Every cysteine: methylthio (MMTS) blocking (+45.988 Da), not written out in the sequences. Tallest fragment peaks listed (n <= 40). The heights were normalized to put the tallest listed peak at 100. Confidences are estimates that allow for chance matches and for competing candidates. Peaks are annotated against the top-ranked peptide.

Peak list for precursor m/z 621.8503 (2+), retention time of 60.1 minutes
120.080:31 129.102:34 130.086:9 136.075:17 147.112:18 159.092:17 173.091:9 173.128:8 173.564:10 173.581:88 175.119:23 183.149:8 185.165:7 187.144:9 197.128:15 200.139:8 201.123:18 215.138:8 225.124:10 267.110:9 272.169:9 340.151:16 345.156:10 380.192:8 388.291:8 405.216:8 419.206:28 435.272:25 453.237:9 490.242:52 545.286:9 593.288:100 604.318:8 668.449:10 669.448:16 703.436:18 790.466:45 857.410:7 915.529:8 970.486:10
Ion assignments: 147.112 = y1 +K | 388.291 = y3 +LK | 703.436 = y6 +TVD | 790.466 = y7 +S | 225.124 = b2 +[Gln->pyro-Glu]-QI | 340.151 = b3 +D | 453.237 = b4 +L | 129.102 = y1-H2O | 130.086 = y1-NH3 | 197.128 = a2
Best candidate: [Gln->pyro-Glu]-QIDLSTVDLKK (0.99)
Calculated mass: 1241.6867 Da
Mass error: -0.5 ppm
Explained intensity: 24%
Backbone bonds with an ion: 6 of 10
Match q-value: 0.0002
Protein: Mesencephalic astrocyte-derived neurotrophic factor (Manf, Q9CXI5)
Precursor neutral mass: 1241.686 Da

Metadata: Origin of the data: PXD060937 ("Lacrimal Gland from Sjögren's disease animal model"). The sample under study is from Mus musculus. The sample: material: lacrimal gland; strain: NOR/LtJ (NOD-derived); health: Sjögren's disease model (dry eye); time: 38 weeks of age; extract: urea lysate, S-Trap tryptic digest. The protease here was trypsin. Instrument and fragmentation method: Orbitrap Fusion ETD, HCD.